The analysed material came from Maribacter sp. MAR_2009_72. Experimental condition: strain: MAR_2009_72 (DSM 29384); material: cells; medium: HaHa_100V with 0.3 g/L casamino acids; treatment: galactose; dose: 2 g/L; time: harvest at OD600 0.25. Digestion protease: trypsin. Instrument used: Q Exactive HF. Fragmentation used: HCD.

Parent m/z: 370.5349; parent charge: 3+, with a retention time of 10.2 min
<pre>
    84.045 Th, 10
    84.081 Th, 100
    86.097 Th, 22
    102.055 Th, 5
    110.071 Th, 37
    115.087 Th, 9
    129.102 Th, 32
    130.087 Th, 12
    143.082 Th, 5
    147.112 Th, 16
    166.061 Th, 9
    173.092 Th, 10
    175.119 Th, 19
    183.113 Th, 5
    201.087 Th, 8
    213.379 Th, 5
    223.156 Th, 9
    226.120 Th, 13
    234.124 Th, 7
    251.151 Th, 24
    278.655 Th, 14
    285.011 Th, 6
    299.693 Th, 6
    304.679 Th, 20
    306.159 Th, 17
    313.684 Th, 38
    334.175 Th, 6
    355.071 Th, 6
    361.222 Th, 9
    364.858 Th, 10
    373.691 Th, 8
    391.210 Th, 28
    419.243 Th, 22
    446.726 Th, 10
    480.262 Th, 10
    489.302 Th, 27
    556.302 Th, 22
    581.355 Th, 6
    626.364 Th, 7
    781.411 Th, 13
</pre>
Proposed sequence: KAEPQHIMR
Match probability: 0.99
Also possible: none
Modifications: none; Monoisotopic mass: 1108.5811 Da; Precursor mass error: +1.5 ppm; Cleavages seen: 5 of 8; Protein match: Cysteine--tRNA ligase (cysS, A0ABY0UNI0)
Fragment matches:
175.119: y1
306.159: y2
419.243: y3
556.302: y4
278.655: y4^2
781.411: y6
391.210: y6^2
334.175: y5-NH3^2
446.726: y7-H2O^2
183.113: b2-NH3
364.858: precursor-NH3^3
84.045: immonium E-H2O
84.081: immonium K-NH3
86.097: immonium L/I
102.055: immonium E
110.071: immonium H